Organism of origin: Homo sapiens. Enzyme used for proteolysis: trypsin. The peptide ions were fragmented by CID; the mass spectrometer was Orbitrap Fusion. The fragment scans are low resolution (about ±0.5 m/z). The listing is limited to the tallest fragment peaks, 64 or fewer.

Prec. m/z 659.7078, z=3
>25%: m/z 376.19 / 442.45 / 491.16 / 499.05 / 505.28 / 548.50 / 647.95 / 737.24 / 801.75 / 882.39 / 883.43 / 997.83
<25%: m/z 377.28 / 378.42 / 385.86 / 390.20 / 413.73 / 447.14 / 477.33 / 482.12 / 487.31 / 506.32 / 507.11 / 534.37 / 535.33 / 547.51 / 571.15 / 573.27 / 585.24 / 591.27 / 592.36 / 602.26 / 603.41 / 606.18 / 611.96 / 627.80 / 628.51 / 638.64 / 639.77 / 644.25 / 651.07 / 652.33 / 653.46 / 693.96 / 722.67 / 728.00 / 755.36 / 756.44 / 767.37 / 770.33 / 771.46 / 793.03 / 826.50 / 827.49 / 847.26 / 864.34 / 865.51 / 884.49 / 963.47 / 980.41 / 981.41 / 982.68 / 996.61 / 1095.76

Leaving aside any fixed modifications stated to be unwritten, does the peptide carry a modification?
Yes, modified as follows: a TMT 6/10/11-plex tag on the N-terminus, acetylation on K5 and a TMT 6/10/11-plex tag on K14.

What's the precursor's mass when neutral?
1976.102 Da, obtained as 3 × (m/z − 1.00728).

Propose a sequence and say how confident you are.
[TMT6plex]-ANVAK[Acetyl]AGLVDDFEK[TMT6plex] [0.99]

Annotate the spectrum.
499.05 b8++
548.50 b9++
442.45 b7++
801.75 b13++
376.19 y1
737.24 b12++
505.28 y2
882.39 y5
491.16 y6++
996.61 b8
981.41 y6
755.36 b5
826.50 b6
652.33 y3
378.42 b5++
413.73 b6++
767.37 y4
606.18 b10++
377.28 y1 isotope
963.47 y6-H2O
611.96 y9++
864.34 y5-H2O
585.24 b4
506.32 y2 isotope
756.44 b5 isotope
1095.76 b9
827.49 b6 isotope
487.31 y2-H2O
653.46 y3 isotope